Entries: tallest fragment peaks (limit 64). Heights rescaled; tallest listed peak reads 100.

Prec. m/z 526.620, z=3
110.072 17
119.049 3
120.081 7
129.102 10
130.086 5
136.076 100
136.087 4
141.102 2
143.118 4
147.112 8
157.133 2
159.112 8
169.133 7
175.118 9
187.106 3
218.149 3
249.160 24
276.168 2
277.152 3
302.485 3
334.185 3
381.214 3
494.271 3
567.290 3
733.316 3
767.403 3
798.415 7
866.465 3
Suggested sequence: YLVAPVHFAAQYAK
Est. probability: 90%
PTMs: none
Elemental formula: C77H112N18O18
Intensity explained: 75%
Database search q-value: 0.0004
Precursor neutral mass: 1576.838 Da
Residues whose order the peaks leave open: Y1-L2, V3-H7, F8-Q11
Fragment matches:
110.07	immonium H
120.08	immonium F
129.10	y1-18
130.09	y1-17
136.08	immonium Y
147.11	y1
218.15	y2
249.16	a2
277.15	b2
334.19	int(PVH)
381.21	y3
798.42	y7

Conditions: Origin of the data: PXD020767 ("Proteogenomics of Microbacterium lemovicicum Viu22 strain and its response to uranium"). The sample was prepared from Microbacterium sp. LEw-1055. Conditions of this sample: strain: Viu22. Digestion: trypsin. Spectra were acquired on Q Exactive HF.